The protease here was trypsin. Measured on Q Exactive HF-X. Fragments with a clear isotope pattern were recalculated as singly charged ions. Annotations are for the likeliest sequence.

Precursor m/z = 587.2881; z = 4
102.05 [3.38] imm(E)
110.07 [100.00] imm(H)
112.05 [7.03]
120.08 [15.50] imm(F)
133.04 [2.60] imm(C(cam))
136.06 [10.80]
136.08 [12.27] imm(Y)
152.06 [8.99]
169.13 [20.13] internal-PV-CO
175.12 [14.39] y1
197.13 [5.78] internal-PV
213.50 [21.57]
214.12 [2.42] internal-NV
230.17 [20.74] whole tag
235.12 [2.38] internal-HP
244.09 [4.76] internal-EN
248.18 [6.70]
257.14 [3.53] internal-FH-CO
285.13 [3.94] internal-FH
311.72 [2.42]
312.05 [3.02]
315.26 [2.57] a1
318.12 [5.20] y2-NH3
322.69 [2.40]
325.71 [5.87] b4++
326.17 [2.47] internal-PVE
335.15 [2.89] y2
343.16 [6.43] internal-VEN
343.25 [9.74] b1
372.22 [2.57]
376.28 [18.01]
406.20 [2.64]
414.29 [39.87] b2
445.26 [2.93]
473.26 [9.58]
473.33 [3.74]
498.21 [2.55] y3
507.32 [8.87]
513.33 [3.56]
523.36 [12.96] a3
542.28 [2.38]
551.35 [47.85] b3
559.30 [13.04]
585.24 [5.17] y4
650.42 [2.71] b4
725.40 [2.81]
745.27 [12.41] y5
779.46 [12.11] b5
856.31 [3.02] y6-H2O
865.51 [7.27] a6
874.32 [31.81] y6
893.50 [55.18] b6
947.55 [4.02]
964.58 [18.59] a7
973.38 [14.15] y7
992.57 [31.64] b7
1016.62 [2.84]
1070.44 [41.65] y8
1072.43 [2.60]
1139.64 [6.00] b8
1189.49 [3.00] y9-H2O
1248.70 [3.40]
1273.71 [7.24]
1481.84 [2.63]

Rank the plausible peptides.
[TMT6plex]-LAHVENVFHPVEC[Carbamidomethyl]SYC[Carbamidomethyl]R
Confidence in the match: 99%

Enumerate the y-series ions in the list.
y1, y2, y3, y4, y5, y6, y7 and y8.

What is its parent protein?
Dystrobrevin beta (DTNB, O60941), residues 231 to 247.

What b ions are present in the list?
b1, b2, b3, b4, b5, b6, b7 and b8.

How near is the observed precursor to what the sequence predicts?
Referenced to the computed m/z of 587.2885, the error is -0.6 ppm.